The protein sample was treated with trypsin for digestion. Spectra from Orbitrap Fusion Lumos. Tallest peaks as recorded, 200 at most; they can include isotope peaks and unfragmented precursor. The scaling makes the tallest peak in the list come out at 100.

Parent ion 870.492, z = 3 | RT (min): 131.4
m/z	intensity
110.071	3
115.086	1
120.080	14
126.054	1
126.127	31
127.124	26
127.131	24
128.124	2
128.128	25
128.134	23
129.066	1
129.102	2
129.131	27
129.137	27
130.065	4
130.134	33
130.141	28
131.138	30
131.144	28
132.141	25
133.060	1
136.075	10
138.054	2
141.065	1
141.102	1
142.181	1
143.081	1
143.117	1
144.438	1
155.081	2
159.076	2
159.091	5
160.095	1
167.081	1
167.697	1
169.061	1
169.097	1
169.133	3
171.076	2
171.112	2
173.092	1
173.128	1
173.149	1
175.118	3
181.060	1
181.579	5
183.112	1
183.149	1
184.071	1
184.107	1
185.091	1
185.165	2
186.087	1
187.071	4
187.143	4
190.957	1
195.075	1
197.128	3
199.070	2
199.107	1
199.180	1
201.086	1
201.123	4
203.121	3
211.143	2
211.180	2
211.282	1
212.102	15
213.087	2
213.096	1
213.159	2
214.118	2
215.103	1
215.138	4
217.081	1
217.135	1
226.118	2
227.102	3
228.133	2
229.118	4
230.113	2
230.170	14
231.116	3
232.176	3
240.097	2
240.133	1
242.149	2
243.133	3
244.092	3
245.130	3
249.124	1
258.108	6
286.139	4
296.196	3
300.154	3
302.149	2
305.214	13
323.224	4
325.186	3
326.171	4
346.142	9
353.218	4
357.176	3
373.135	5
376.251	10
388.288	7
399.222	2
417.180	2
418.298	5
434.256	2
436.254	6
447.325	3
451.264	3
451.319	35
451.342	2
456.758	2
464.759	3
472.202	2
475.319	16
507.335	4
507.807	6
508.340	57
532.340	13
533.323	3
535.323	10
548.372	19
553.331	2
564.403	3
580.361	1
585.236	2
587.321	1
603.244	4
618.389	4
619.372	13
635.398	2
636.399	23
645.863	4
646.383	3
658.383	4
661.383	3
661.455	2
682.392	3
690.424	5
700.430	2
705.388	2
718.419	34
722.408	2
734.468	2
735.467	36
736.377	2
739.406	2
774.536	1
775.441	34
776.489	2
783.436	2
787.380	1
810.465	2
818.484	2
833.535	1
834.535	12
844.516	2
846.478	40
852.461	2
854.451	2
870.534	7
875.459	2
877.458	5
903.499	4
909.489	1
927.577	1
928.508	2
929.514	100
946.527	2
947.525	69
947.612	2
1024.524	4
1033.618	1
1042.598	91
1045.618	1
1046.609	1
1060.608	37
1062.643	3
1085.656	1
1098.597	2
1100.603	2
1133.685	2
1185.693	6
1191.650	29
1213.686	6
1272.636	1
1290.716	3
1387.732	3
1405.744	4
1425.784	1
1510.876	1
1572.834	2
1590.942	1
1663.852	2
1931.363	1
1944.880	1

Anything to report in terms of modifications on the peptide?
Yes, the peptide carries a TMTpro tag on the N-terminus and a TMTpro tag on K20.

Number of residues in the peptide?
20 amino acid residues.

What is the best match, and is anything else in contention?
[TMTpro]-AVGWGATIMVDAADLVVQGK[TMTpro]
Confidence: firm

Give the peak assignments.
y1	451.319
y2	508.340
y3	636.399
y4	735.467
y5	834.535
y6	947.612
y7	1062.643
y8	1133.685
y16²⁺	946.527
b1	376.251
b2	475.319
b3	532.340
b4	718.419
b5	775.441
b6	846.478
b7	947.525
b8	1060.608
b9	1191.650
b10	1290.716
b11	1405.744
y3-H2O	618.389
y3-NH3	619.372
y7-NH3	1045.618
b7-H2O	929.514
b8-H2O	1042.598
b11-H2O	1387.732
a2	447.325
a4	690.424
a6	818.484
internal AA-CO	115.086
internal GA	129.066
internal AA	143.081
internal AT-H2O	155.081
internal DA-CO	159.076
internal AT	173.092
internal LV-CO	185.165
internal QG	186.087
internal DA	187.071
internal TI-CO	187.143
internal TI-H2O	197.128
internal DL-CO	201.123
internal MV-CO	203.121
internal GAT-H2O	212.102
internal LV	213.159
internal VD	215.103
internal TI	215.138
internal IM-CO	217.135
internal VQ	228.133
internal DL	229.118
internal GAT	230.113
internal MV	231.116
internal IM	245.130
internal DAA	258.108
internal VDA	286.139
internal ADL	300.154
internal MVD	346.142
internal VDAA	357.176
internal DAAD	373.135
internal ADLV	399.222
internal MVDA	417.180
imm. W	159.091
tag ion	305.214
reporter	126.127
reporter	127.124
reporter	127.131
reporter	128.124
reporter	128.128
reporter	128.134
reporter	129.131
reporter	129.137
reporter	130.134
reporter	130.141
reporter	131.138
reporter	131.144
reporter	132.141
imm. W iso1	160.095

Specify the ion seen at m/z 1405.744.
Ion: b11. m/z: 1405.744. Corresponds to the first 11 residues (AVGWGATIMVD), charge 1+.

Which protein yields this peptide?
Huntingtin-interacting protein 1 (Hip1, Q8VD75), residues 870 to 889.

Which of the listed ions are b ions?
b1, b2, b3, b4, b5, b6, b7, b8, b9, b10 and b11.

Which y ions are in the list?
y1, y2, y3, y4, y5, y6, y7, y8 and y16.